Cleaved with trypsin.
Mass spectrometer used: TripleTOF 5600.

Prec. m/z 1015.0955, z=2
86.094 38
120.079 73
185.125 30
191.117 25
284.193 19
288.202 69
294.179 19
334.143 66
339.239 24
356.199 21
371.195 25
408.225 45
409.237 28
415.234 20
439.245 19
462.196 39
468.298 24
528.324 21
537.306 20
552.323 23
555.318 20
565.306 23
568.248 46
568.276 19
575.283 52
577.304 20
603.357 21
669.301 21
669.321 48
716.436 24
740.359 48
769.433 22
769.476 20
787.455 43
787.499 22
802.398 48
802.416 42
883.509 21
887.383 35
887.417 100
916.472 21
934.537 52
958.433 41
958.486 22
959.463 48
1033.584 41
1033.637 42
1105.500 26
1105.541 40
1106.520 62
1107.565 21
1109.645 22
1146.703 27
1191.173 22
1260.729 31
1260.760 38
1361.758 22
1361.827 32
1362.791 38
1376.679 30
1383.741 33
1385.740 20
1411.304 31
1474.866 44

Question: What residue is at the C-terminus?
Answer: R, arginine.

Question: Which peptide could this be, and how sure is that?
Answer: LAVAEALTNLVFALVTDLR
Probability correct: 0.99
Close rivals: nothing close

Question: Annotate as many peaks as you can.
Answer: 120.08 immonium F, 288.20 y2+, 934.54 y8+, 1474.87 y13+, 787.46 y7+, 1033.58 y9+, 86.09 immonium L/I, 1260.73 y11+, 185.13 b2+, 1146.70 y10+, 716.44 y6+, 1361.76 y12+, 769.43 b8+, 603.36 y5+, 555.32 b6+, 537.31 b6-H2O+, 284.19 b3+

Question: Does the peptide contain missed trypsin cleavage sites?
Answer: No site was missed.

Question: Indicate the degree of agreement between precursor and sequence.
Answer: Compared with the calculated m/z (1015.0882), the error amounts to +7.2 ppm.

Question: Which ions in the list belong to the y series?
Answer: y2, y5, y6, y7, y8, y9, y10, y11, y12 and y13.

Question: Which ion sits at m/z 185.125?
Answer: Peak m/z 185.125 -> b2+: the first 2 residues (LA), charge 1+.